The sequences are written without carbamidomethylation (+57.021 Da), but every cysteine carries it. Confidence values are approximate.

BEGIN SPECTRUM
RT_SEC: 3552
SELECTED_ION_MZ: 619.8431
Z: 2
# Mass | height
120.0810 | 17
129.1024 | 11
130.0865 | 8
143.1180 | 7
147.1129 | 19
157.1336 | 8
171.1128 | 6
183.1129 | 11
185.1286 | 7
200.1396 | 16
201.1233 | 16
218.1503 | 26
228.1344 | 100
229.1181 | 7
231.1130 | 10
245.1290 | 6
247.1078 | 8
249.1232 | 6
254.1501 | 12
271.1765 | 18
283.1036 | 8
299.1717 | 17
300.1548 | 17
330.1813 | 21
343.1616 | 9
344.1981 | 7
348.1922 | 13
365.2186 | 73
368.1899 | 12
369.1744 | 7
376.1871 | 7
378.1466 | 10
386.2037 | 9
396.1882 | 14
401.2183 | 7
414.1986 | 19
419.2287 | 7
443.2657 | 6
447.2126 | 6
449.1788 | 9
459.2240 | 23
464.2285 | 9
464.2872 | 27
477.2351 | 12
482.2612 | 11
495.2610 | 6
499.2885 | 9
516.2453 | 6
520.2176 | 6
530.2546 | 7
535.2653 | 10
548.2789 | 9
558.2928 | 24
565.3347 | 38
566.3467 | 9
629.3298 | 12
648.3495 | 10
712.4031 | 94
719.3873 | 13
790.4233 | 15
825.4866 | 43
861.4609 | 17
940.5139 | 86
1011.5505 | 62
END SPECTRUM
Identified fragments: immonium F at 120.0810 | y1-H2O at 129.1024 | y1-NH3 at 130.0865 | internal GL-CO at 143.1180 | y1 at 147.1129 | internal LA-CO at 157.1336 | internal GL at 171.1128 | internal LA at 185.1286 | a3 at 200.1396 | y2-NH3 at 201.1233 | y2 at 218.1503 | b3 at 228.1344 | internal N[Deamidated]I at 229.1181 | internal FT-H2O at 231.1130 | internal FT at 249.1232 | a4 at 271.1765 | b4 at 299.1717 | internal LAN[Deamidated] at 300.1548 | y3-NH3 at 348.1922 | y3 at 365.2186 | internal N[Deamidated]IF at 376.1871 | a5 at 386.2037 | b5-H2O at 396.1882 | b5 at 414.1986 | internal TVFA at 419.2287 | y4 at 464.2872 | internal N[Deamidated]IFT at 477.2351 | internal FTVF at 495.2610 | y5 at 565.3347 | y6 at 712.4031 | y7 at 825.4866 | y8 at 940.5139 | y9 at 1011.5505
Proposed peptide: GGLAN[Deamidated]IFTVFAK, 0.99
Formula: C59H91N13O16
Mass error: +0.8 ppm
Intensity explained: 72%
Bonds covered: 9 of 11
From protein: Complex I assembly factor ACAD9, mitochondrial (ACAD9, Q9H845)
Position in protein: 217-228
Observed mass: 1237.672 Da

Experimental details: Origin (species): Homo sapiens. Dissociation method: HCD.